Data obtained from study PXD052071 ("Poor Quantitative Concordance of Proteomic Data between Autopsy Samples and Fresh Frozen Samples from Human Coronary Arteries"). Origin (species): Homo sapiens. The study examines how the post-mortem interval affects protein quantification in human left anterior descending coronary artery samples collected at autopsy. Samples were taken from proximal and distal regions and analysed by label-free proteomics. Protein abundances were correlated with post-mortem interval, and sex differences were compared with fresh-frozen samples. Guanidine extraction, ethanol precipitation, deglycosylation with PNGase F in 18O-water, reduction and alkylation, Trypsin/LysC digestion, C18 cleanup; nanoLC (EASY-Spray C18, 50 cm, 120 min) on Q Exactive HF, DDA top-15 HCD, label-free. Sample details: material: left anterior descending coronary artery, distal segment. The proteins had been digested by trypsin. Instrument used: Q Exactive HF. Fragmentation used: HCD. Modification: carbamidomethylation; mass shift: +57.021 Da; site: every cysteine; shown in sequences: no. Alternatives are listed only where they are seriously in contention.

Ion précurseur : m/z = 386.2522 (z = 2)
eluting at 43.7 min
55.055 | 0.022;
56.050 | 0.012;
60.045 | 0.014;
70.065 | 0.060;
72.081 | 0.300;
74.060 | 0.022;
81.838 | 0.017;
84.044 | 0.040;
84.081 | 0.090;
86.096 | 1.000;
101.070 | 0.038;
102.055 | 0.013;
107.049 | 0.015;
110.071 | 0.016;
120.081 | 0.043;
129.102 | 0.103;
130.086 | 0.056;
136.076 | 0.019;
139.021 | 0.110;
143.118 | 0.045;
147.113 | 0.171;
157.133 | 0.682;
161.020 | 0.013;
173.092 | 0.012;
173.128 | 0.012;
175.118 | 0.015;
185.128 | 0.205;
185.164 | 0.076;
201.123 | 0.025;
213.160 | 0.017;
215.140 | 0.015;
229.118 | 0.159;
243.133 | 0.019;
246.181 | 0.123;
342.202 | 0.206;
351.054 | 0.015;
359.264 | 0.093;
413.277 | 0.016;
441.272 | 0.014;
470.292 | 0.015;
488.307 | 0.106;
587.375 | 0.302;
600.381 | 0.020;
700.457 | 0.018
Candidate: ALEVLVK [high, 90%]; or ALVELVK [very low, 10%]
Formula: C36H66N8O10 | Theoretical neutral mass: 770.4902 Da | Error: -0.4 ppm | Share of listed intensity explained: 85% | Backbone bonds with an ion: 5 of 6 | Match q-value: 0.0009 | Protein's organism: Homo sapiens | Stretches of unproven order: E3-V4
Interpreted peaks for the leading candidate:
ion	m/z
imm. V	72.081
imm. E-H2O	84.044
imm. K-NH3	84.081
imm. L/I	86.096
imm. E	102.055
y(1)-H2O	129.102
y(1)-NH3	130.086
y(1)	147.113
a(2)	157.133
b(2)	185.128
int VL-CO	185.164
int EV-CO	201.123
int VL	213.160
int LE-CO	215.140
int EV	229.118
int LE	243.133
y(2)	246.181
int LEV	342.202
y(3)	359.264
int EVLV	441.272
y(5)	587.375
y(6)	700.457